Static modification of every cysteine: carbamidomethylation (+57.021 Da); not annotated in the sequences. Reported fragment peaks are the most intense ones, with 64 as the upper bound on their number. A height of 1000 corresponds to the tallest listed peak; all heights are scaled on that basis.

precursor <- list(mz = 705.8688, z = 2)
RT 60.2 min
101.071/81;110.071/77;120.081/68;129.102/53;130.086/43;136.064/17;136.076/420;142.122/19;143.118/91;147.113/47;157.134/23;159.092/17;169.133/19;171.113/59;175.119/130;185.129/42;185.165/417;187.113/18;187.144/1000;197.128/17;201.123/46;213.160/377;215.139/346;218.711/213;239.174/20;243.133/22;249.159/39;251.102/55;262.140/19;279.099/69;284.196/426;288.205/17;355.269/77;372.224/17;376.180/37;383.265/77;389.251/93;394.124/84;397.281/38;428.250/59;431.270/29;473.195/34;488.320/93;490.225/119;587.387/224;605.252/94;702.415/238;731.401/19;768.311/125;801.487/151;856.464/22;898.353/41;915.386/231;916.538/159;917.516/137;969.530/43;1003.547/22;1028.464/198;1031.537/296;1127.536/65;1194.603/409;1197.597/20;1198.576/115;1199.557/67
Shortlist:
  VIAVLFYDNNDK (very high)
Mods: none
Elemental formula: C65H99N15O20
Calculated mass: 1409.7191 Da
Mass error: +2.8 ppm
Cleavages seen: 10 of 11
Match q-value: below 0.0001
Source protein: Hulk, isoform F (hlk, E1JGY6)
Organism: Drosophila melanogaster
Order taken from the database: V1-I2
Assignments: 284.196 (b3), 136.076 (Y immonium), 185.165 (a2), 213.160 (b2), 915.386 (y7), 1028.464 (y8), 768.311 (y6), 490.225 (y4), 1198.576 (y10), 605.252 (y5), 355.269 (a4), 383.265 (b4), 120.081 (F immonium), 1127.536 (y9), 129.102 (y1-18), 147.113 (y1), 130.086 (y1-17), 898.353 (y7-17), 397.281 (int. IAVL), 376.180 (y3), 473.195 (y4-17), 262.140 (y2)
Further peaks fit a co-eluting peptide: TLYDDVDVVTIR (2+), giving 175.119 (y1), 215.139 (b2), 288.205 (y2), 389.251 (y3), 488.320 (y4), 587.387 (y5), 702.415 (y6), 801.487 (y7), 1031.537 (y9), 1194.603 (y10)

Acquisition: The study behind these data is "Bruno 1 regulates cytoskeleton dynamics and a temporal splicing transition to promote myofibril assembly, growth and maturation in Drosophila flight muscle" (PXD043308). The biological source of the sample is Drosophila melanogaster. The protein sample was treated with trypsin for digestion. Recorded with HCD fragmentation (instrument: Q Exactive HF).